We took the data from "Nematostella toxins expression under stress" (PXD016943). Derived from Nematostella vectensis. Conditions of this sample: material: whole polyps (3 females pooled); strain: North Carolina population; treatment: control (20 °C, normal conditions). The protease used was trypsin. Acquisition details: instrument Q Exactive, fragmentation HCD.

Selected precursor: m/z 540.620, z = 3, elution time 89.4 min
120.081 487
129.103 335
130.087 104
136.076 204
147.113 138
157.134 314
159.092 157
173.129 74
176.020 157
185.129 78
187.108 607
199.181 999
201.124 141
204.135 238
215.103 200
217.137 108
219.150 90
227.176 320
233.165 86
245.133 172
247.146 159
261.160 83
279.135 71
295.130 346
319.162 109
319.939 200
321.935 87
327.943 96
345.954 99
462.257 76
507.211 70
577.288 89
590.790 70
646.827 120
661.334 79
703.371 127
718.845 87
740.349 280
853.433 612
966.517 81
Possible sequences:
1. DVIIDDRLPTYN[Deamidated]GK - 80%
Measured neutral mass: 1618.838 Da
Peak identities:
ion	m/z
y1	147.113
y2	204.135
y3	319.162
y11²⁺	646.827
y12²⁺	703.371
b2	215.103
y1-H2O	129.103
y1-NH3	130.087
a2	187.108
imm Y	136.076